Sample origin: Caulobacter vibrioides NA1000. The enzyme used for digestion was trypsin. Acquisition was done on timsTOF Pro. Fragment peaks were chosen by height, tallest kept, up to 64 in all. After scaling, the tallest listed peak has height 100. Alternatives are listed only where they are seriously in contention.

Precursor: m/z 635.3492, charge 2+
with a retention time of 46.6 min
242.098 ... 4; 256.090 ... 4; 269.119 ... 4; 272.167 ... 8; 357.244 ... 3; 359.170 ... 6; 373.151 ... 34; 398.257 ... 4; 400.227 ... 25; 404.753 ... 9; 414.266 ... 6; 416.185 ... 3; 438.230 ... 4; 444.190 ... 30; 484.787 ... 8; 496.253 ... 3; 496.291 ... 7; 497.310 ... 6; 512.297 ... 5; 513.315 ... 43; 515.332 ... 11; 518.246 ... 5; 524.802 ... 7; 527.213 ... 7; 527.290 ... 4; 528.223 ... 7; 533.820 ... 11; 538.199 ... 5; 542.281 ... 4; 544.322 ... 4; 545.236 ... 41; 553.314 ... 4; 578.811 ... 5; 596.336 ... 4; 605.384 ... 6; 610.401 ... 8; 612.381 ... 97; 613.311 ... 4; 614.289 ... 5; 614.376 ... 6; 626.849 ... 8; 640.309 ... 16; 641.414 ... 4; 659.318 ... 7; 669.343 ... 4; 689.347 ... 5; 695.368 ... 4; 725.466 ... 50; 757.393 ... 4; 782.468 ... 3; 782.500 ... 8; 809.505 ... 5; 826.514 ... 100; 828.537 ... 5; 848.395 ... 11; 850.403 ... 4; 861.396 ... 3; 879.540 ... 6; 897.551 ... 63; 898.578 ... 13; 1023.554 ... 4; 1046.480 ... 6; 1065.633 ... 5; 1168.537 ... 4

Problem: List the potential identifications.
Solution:
1) DAWATLVLQRP [99%]

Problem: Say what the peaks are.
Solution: internal WAT 359.170, b3 373.151, y3 400.227, y7-H2O 2+ 404.753, b4 444.190, y4-NH3 496.291, y4 513.315, b5 545.236, y5 612.381, b6-H2O 640.309, y6 725.466, b7 757.393, y7 826.514, y8-H2O 879.540, y8 897.551, y9-H2O 1065.633